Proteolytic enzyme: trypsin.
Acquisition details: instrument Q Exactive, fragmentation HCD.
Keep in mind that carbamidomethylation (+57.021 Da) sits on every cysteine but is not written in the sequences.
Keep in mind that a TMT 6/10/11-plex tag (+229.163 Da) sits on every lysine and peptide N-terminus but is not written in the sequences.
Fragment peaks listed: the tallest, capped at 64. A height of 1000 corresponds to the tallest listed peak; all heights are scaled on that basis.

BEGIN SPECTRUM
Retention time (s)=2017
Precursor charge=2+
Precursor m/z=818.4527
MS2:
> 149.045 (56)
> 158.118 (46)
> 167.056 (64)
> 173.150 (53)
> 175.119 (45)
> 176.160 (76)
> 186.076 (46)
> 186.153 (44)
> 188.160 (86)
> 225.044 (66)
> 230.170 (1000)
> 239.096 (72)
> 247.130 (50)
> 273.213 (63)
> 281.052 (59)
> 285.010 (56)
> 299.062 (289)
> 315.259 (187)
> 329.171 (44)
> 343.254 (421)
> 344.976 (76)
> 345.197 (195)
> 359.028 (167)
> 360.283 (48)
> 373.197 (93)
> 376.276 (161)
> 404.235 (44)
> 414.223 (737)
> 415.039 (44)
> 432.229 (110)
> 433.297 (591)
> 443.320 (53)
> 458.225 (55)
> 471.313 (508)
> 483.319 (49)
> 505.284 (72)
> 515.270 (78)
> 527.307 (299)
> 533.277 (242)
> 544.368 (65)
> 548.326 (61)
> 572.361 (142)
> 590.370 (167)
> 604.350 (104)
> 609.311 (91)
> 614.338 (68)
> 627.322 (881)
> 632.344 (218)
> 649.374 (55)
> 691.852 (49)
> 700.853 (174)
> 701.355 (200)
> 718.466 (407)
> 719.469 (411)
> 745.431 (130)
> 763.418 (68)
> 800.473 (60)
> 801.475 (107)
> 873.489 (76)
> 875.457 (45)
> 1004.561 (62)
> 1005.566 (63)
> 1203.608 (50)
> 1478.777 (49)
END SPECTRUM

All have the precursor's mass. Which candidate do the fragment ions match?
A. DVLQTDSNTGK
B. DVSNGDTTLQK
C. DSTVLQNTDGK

Choice C (DSTVLQNTDGK).

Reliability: very high, 99%
Identified fragments:
230.170  cleaved tag
345.197  b(1)
376.276  y(1)
404.235  a(2)
414.223  b(2)-H2O
432.229  b(2)
433.297  y(2)
505.284  a(3)
515.270  b(3)-H2O
533.277  b(3)
548.326  y(3)
604.350  a(4)
614.338  b(4)-H2O
632.344  b(4)
649.374  y(4)
745.431  b(5)
763.418  y(5)
873.489  b(6)
1004.561  y(7)
1005.566  y(7) iso1
1203.608  b(9)